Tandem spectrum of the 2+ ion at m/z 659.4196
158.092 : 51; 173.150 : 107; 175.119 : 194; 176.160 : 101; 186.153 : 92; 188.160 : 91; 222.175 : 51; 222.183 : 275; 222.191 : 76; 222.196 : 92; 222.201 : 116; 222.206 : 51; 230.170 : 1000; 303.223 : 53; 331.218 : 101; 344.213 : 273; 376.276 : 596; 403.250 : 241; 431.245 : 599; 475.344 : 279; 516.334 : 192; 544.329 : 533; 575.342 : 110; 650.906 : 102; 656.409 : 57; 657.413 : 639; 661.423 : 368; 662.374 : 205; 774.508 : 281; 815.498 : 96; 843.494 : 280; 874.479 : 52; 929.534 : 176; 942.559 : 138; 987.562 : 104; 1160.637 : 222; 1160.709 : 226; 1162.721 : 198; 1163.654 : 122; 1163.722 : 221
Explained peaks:
230.17 → whole tag
657.41 → b4
431.25 → b2
376.28 → y1
544.33 → b3
661.42 → y3
774.51 → y4
843.49 → b5
475.34 → y2
344.21 → b1
403.25 → a2
516.33 → a3
942.56 → b6
650.91 → precursor-17^2+
815.50 → a5
Ranked matches:
#1 (tmt)-NSLLWVK(tmt): low
#2 (tmt)-NSILWVK(tmt): low
Probably co-isolated: (tmt)-TLMSPLGITR (2+, m/z 659.39): y1 175.12, b3 575.34, y6 656.41, b4 662.37, y8 874.48, b7 929.53, y9 987.56

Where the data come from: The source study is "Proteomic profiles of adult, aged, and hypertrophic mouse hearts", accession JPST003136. organism=Mus musculus. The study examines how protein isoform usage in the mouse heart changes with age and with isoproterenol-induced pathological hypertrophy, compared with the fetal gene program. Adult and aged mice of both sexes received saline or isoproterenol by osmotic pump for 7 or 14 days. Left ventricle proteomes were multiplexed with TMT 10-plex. Sample conditions: strain: C57BL/6J; material: heart left ventricle. The protease used was trypsin. Setup: Q Exactive, HCD.